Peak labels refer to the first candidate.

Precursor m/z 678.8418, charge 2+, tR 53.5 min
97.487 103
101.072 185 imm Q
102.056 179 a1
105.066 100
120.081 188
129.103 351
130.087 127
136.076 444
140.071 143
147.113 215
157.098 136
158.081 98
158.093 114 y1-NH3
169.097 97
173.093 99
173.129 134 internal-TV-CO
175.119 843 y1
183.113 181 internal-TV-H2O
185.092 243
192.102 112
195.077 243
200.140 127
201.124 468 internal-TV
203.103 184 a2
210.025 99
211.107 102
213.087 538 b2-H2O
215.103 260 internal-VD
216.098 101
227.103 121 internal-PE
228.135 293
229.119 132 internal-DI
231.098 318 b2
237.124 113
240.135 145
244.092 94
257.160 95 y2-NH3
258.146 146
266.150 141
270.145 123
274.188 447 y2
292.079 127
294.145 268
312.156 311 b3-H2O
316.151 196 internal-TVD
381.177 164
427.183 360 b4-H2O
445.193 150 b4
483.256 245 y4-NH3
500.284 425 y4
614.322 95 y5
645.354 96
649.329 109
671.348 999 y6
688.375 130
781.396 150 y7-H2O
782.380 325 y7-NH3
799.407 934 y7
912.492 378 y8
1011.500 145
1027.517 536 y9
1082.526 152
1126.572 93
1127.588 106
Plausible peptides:
1. ETVDIQGNPEVR: high, 99%
Modifications: none
Elemental formula: C56H93N17O22
Mass error: +0.7 ppm
Intensity explained: 63%
Bond coverage: 9 of 11
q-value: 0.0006
Specificity: one end was not made by the enzyme
Order taken from the database: E1-T2, P9-E10

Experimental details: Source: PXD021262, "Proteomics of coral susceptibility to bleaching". Conditions of this sample: organism: Montipora capitata; material: coral tissue and skeletal matrix. Digestion enzyme: trypsin. MS2 spectra: HCD, acquired on Q Exactive.